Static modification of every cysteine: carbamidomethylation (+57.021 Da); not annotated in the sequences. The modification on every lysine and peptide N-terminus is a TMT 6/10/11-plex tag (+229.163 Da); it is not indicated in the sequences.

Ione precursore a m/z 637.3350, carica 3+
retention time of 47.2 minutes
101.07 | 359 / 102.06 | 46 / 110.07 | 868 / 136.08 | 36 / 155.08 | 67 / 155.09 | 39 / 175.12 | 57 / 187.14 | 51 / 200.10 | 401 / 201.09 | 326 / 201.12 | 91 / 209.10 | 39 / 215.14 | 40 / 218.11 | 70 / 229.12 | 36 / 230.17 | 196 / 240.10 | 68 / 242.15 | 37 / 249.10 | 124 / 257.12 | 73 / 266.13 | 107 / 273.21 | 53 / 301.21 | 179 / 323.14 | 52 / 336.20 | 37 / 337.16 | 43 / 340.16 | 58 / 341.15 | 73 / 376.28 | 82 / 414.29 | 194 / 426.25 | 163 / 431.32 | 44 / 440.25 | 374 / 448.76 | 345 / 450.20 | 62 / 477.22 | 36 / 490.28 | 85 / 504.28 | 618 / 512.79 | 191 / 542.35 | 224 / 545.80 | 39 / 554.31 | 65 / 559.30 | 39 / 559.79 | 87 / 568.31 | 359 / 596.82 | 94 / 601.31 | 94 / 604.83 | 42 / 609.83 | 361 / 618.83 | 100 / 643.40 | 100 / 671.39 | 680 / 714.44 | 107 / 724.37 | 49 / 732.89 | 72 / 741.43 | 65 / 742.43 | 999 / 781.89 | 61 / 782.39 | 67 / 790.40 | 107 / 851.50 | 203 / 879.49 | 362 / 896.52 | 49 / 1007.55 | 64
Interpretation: ALQEAHQQTLDDLQA
Conf.: 99%
Other contenders: none close
Modified residues: only the fixed ones
Molecular formula: C78[13C]4H133N22[15N]O29
Calculated monoisotopic mass: 1908.9744 Da
Precursor error: +4.6 ppm
Specificity: one end was not made by the enzyme
Residues whose order the peaks leave open: L10-D11, Q14-A15
Fragment matches: b5 (742.43) | imm. H (110.07) | b4 (671.39) | b7 2+ (504.28) | y2-H2O (200.10) | b6 2+ (440.25) | b6 (879.49) | b9-H2O 2+ (609.83) | b8 2+ (568.31) | imm. Q (101.07) | y2-NH3 (201.09) | b3 (542.35) | a6 (851.50) | tag ion (230.17) | b2 (414.29) | b1 (301.21) | internal HQ (266.13) | a5 (714.44) | b12 2+ (790.40) | b9 2+ (618.83) | a4 (643.40) | internal LD-CO (201.12) | b8-NH3 2+ (559.79) | internal QQ (257.12) | b11 2+ (732.89) | y2 (218.11) | b12-NH3 2+ isotope (782.39) | b7 (1007.55) | b12-NH3 2+ (781.89) | a1 (273.21) | internal TL-CO (187.14) | b11-NH3 2+ (724.37) | imm. E (102.06) | internal AHQ (337.16) | internal TL (215.14) | b8-H2O 2+ (559.30) | internal AH (209.10) | internal LQ (242.15) | internal LD (229.12)

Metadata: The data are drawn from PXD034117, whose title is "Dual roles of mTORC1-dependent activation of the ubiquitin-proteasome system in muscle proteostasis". The sample was sourced from Mus musculus. Conditions of this sample: material: skeletal muscle. Proteins were proteolysed with trypsin. The instrument was Q Exactive HF.